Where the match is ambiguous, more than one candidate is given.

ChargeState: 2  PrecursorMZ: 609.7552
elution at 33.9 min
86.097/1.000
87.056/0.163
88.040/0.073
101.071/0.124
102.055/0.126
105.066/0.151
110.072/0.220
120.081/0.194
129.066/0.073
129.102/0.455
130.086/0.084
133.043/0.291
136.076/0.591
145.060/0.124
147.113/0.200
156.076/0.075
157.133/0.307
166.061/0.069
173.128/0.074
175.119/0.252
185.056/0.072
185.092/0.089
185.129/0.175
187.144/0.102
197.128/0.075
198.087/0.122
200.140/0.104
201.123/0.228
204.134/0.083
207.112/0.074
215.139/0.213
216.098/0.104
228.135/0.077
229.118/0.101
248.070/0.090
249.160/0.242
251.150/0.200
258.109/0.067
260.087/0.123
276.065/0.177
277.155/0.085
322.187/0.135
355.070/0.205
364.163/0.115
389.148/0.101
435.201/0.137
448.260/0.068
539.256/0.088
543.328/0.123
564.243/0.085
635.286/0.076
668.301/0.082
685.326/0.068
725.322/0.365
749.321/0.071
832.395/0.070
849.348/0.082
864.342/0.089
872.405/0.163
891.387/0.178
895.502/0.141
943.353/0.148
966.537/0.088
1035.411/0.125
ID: SGDSFGEYNSR
Conf.: 0.99
Modifications: none | Matched intensity: 22% | Backbone bonds with an ion: 6 of 10 | Source protein: Kelch motif-containing protein (GL50803_0016893, A8BG47) | Location: 409-419 | Order taken from the database: S1-G2, S4-F5, Y8-S10
Peak identities: 87.056 [immonium N], 88.040 [immonium D], 102.055 [immonium E], 120.081 [immonium F], 136.076 [immonium Y], 145.060 [b2], 175.119 [y1], 260.087 [b3], 539.256 [y4], 668.301 [y5], 725.322 [y6]

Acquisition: The biological source of the sample is Giardia lamblia ATCC 50803. The sample: material: trophozoite cells; medium: TYI-S-33; strain: WB-C6; genotype: parental, metronidazole sensitive. Protease used: trypsin. Setup: Q Exactive Plus, HCD.